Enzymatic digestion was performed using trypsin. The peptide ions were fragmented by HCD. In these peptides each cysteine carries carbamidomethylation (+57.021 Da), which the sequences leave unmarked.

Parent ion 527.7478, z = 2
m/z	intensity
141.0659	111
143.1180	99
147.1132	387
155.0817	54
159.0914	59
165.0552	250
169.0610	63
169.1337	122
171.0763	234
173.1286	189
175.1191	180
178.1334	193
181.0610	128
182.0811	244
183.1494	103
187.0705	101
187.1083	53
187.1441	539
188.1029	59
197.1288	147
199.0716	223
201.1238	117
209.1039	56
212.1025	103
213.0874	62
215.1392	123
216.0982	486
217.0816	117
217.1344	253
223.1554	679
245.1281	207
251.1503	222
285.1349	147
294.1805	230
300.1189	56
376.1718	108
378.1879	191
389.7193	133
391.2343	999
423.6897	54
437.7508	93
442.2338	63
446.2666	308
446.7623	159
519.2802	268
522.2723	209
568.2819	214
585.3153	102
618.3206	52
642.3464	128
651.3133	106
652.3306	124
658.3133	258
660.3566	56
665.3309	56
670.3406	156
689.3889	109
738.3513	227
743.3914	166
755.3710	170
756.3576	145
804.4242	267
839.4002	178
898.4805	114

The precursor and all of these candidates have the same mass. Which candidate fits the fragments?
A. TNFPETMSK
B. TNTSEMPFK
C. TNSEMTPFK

Chosen: B (TNTSEMPFK). How many b and y ions does each candidate match? 3 for A, 8 for B and 5 for C.

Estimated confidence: high, 99%
Ion assignments:
147.1132  y1
188.1029  a2
199.0716  b2-NH3
216.0982  b2
294.1805  y2
300.1189  b3-NH3
376.1718  internal MPF
391.2343  y3
522.2723  y4
651.3133  y5
738.3513  y6
839.4002  y7